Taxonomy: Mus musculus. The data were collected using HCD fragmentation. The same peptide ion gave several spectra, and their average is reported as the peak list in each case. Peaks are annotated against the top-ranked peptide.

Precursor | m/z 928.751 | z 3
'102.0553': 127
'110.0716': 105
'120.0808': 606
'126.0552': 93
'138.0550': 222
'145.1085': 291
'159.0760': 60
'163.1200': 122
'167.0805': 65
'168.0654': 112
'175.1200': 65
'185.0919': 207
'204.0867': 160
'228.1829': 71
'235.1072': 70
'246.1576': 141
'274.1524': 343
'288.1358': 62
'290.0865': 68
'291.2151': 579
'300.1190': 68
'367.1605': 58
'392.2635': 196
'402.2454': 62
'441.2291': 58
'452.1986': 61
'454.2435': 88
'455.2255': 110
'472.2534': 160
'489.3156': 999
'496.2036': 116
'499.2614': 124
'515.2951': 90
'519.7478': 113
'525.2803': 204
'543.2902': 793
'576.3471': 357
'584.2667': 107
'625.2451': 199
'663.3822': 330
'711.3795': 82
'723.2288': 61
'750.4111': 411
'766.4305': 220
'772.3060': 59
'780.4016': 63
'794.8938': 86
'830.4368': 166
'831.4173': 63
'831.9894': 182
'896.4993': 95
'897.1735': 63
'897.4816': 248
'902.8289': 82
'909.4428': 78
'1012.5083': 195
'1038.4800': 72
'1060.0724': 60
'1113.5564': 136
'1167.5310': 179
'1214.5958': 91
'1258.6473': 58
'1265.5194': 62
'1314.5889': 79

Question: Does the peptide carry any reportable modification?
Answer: Yes, this peptide carries an iTRAQ 4-plex tag on the N-terminus, phosphorylation on S7 and an iTRAQ 4-plex tag on K23.

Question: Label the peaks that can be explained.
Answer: 291.22 (y1 +K[iTRAQ4plex]); 392.26 (y2 +T); 489.32 (y3 +P); 576.35 (y4 +S); 663.38 (y5 +S); 750.41 (y6 +S); 897.48 (y7 +F); 1012.51 (y8 +D); 1113.56 (y9 +T); 1214.60 (y10 +T); 274.15 (b1 +[iTRAQ4plex]-E); 472.25 (b3 +PT); 543.29 (b4 +A); 711.38 (b6 +PA); 454.24 (b3-H2O); 525.28 (b4-H2O); 780.40 (b7-H3PO4); 909.44 (b8-H3PO4); 1038.48 (b9-H3PO4); 1167.53 (b10-H3PO4); 1314.59 (b11-H3PO4); 246.16 (a1); 515.30 (a4); 159.08 (internal-GT); 167.08 (internal-SP-H2O); 185.09 (internal-SP); 235.11 (internal-FS); 723.23 (internal-PAS[Phospho]EEE); 102.06 (immonium E); 120.08 (immonium F); 145.11 (cleaved tag)

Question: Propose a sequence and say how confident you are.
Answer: [iTRAQ4plex]-EPTAPAS[Phospho]EEEFGTTTDFSSSPTK[iTRAQ4plex] (99%)

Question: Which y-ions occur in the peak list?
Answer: y1, y2, y3, y4, y5, y6, y7, y8, y9 and y10.